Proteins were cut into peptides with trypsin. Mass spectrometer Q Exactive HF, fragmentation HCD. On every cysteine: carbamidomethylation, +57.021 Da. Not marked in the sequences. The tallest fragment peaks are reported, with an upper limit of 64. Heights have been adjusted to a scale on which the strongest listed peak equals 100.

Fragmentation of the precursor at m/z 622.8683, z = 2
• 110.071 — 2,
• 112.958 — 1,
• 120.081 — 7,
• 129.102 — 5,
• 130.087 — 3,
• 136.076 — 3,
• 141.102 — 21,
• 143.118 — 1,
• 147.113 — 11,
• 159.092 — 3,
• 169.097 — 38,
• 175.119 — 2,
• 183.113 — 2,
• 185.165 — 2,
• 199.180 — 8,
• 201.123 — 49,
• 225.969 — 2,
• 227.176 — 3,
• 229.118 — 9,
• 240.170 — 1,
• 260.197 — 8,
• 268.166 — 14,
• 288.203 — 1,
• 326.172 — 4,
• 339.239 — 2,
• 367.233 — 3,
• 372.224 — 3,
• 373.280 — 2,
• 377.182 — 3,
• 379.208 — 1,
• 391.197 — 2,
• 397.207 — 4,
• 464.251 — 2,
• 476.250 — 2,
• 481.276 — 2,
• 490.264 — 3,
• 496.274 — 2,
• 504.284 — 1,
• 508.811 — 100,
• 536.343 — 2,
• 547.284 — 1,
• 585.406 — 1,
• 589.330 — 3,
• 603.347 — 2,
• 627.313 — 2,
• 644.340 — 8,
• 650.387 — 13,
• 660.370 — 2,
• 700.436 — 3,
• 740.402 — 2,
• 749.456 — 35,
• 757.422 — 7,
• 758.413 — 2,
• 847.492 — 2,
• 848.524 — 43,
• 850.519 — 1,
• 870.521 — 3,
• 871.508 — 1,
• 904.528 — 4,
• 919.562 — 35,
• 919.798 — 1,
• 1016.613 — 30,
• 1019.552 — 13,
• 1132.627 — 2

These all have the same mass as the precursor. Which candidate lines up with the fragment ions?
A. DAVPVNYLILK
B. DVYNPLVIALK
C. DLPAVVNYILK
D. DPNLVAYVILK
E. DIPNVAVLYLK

The answer is C. A count of matched b and y ions gives 3 for A, 2 for B, 14 for C, 3 for D and 8 for E.

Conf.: 0.99
Peak assignments:
mz,ion
129.102,y1-18
130.087,y1-17
136.076,Imm-Y
141.102,internal PA-28
147.113,y1
169.097,internal PA
201.123,a2
229.118,b2
260.197,y2
268.166,internal PAV
326.172,b3
367.233,internal PAVV
373.280,y3
377.182,internal VNY
391.197,internal NYI
397.207,b4
476.250,internal VVNY
481.276,internal PAVVN
490.264,internal VNYI
496.274,b5
504.284,internal NYIL
508.811,y9^2+
536.343,y4
644.340,internal PAVVNY
650.387,y5
749.456,y6
848.524,y7
919.562,y8
1016.613,y9
Probable second peptide in the scan: LLDGFDIALLR (2+, m/z 623.37): y1 175.119, b2 227.176, y2 288.203, y5 585.406, y6 700.436, y8 904.528, y9 1019.552